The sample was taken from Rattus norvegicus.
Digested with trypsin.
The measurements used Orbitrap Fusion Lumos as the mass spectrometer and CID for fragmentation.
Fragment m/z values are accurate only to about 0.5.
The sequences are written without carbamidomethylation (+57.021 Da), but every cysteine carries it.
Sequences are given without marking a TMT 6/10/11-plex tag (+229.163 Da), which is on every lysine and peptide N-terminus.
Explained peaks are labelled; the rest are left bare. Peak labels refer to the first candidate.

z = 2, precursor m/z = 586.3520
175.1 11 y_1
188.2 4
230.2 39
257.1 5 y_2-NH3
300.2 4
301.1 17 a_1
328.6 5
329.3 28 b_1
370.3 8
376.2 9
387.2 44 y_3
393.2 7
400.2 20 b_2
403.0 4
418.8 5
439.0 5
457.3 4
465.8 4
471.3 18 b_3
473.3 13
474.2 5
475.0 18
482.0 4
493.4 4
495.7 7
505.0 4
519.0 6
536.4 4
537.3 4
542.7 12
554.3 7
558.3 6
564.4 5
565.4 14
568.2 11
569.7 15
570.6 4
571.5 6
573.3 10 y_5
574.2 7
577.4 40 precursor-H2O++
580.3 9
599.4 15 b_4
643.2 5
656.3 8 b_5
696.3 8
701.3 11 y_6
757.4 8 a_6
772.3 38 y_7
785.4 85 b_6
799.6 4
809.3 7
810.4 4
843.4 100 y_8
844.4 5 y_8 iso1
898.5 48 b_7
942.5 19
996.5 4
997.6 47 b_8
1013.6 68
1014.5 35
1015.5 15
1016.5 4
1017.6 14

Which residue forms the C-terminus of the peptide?
Arginine, i.e. R.

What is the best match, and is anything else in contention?
VAAQGELVR - very strong, 99%

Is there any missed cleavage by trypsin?
No.